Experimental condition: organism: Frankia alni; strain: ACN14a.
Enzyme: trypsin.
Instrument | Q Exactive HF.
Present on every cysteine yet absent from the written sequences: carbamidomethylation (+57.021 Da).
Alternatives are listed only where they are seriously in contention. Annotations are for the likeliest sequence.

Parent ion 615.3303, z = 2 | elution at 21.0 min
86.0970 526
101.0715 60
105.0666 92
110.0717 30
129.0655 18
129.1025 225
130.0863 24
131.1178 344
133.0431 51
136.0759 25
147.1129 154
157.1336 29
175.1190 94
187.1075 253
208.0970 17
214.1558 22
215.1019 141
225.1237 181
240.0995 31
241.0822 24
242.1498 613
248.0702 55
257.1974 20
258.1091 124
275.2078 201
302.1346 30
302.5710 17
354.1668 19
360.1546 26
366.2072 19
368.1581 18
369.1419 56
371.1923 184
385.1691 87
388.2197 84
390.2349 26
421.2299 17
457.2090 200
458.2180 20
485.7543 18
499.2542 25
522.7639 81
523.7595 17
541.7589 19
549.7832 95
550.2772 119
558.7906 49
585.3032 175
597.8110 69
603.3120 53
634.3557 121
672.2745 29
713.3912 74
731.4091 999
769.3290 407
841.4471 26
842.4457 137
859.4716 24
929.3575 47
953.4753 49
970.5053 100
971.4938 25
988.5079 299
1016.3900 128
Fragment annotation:
Imm-L/I	86.0970
Imm-Q	101.0715
y1-H2O	129.1025
y1-NH3	130.0863
y1	147.1129
a2	214.1558
b2-NH3	225.1237
int. QE-H2O	240.0995
b2	242.1498
y2-H2O	257.1974
int. QE	258.1091
y2	275.2078
b3-NH3	354.1668
int. PFD	360.1546
y6++	366.2072
b3	371.1923
y3	390.2349
y7-H2O++	421.2299
int. PPFD	457.2090
y8-H2O++	485.7543
b4	499.2542
y9-H2O++	549.7832
y9-NH3++	550.2772
y9++	558.7906
int. PPFDK	585.3032
y5	634.3557
y6-H2O	713.3912
y6	731.4091
y7-NH3	842.4457
y7	859.4716
y8-H2O	970.5053
y8	988.5079
Assignment: LQEQPPFDKK
Posterior probability: 0.99
Mods: none
Monoisotopic mass: 1228.6452 Da
Explained intensity: 67%
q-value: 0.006
Residues the ladder does not order: P6-F7
Likely also present: DVSCPYCSSR (2+, m/z 615.75): y1 175.1190, b2 215.1019, b3 302.1346, y5 672.2745, y6 769.3290, y7 929.3575, y8 1016.3900